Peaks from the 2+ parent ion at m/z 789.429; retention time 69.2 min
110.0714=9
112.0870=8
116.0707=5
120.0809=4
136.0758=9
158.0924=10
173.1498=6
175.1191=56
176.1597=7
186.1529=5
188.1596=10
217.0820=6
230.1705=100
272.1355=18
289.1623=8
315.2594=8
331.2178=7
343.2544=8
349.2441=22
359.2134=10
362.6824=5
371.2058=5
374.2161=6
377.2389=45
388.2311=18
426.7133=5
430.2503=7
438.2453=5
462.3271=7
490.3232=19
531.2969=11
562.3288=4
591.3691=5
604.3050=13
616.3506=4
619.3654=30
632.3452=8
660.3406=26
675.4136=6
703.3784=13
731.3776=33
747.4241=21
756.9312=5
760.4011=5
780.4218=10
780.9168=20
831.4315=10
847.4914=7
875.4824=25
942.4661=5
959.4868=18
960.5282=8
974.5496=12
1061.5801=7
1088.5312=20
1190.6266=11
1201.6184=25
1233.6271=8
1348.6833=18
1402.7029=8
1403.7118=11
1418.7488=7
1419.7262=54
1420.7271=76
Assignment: [TMT6plex]-FLEQQVSEVNR
Probability: 99%
Could also be: none close
PTMs: a TMT 6/10/11-plex tag on the N-terminus
Molecular formula: C66[13C]4H113N18[15N]O22
Intensity explained: 59%
Bonds covered: 10 of 10
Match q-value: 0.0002
Residues the ladder does not order: none
Fragment annotation:
y1 +R: 175.1191
y2 +N: 289.1623
y3 +V: 388.2311
y5 +SE: 604.3050
y6 +V: 703.3784
y7 +Q: 831.4315
y8 +Q: 959.4868
y9 +E: 1088.5312
y10 +L: 1201.6184
b1 +[TMT6plex]-F: 377.2389
b2 +L: 490.3232
b3 +E: 619.3654
b4 +Q: 747.4241
b5 +Q: 875.4824
b6 +V: 974.5496
b7 +S: 1061.5801
b8 +E: 1190.6266
y1-NH3: 158.0924
y2-NH3: 272.1355
y3-NH3: 371.2058
y8-NH3: 942.4661
a1: 349.2441
a2: 462.3271
a3: 591.3691
a5: 847.4914
p-H2O++: 780.4218
p-NH3++: 780.9168
internal SE: 217.0820
imm. R-NH3: 112.0870
imm. F: 120.0809
tag ion: 230.1705

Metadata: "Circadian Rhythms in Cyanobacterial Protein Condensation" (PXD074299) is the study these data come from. Sample species: Synechococcus elongatus PCC 7942 = FACHB-805. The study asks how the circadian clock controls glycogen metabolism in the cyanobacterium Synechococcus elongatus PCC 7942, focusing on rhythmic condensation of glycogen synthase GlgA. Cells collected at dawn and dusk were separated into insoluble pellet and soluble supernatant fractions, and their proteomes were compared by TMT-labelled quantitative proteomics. Conditions of this sample: strain: PCC 7942; time: dawn; extract: soluble supernatant fraction. Digestion protease: trypsin. MS instrument: Orbitrap Fusion Lumos | fragmentation: HCD.